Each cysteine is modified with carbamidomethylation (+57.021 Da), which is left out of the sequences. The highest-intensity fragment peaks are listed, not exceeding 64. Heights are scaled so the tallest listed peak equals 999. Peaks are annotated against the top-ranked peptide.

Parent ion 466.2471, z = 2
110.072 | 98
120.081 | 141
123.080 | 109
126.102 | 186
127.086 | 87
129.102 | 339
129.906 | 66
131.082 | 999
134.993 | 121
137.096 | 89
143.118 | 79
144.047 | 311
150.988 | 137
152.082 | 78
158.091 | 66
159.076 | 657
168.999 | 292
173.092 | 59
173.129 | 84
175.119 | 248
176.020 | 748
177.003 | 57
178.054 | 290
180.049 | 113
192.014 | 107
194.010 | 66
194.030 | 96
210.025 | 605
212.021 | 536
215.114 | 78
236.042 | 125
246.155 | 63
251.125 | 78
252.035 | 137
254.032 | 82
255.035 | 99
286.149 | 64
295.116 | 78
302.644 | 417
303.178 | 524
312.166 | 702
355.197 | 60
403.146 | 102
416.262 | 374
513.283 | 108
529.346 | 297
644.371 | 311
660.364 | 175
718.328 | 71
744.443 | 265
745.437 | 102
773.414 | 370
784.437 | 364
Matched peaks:
175.119,y1 +R
246.155,y2 +A
303.178,y3 +G
416.262,y4 +L
529.346,y5 +L
644.371,y6 +D
773.414,y7 +E
159.076,b2 +SA
403.146,b4 +ED
158.091,y1-NH3
286.149,y3-NH3
131.082,a2
Leading candidate: SAEDLLGAR
Conf.: high, 99%
Other candidates: none close
Formula: C38H66N12O15; Theoretical neutral mass: 930.4771 Da; Precursor error: +2.8 ppm; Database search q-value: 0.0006; Protein match: Annexin (LOC104582678, I1HJW7); Protein positions: 114-122; Organism: Brachypodium distachyon

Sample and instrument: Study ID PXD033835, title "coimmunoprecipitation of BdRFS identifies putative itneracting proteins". Sample source (organism): Brachypodium distachyon. The sample: material: leaf; health: healthy; extract: co-immunoprecipitation eluate, in-gel trypsin digest. Peptides were produced with trypsin as the protease. MS instrument: Q Exactive HF | fragmentation: HCD.